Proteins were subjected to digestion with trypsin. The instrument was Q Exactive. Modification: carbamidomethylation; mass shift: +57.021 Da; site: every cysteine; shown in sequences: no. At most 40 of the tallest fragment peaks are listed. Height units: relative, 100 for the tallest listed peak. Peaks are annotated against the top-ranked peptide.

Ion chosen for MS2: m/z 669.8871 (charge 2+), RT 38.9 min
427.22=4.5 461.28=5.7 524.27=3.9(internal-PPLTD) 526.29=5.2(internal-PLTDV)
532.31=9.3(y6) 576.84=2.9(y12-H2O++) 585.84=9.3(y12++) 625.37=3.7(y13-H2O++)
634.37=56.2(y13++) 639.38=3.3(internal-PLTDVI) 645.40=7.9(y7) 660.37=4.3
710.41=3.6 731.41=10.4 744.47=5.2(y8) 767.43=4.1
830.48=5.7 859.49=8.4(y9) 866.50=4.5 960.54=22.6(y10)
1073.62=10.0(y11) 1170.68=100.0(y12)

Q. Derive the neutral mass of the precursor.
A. Applying (m/z − 1.00728) × 2 yields 1337.760 Da.

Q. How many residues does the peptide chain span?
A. The peptide has 14 residues.

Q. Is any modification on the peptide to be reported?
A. No, none to report.

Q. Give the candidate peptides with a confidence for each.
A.
1) APPLTDVIAGVTGK (prob. 99%)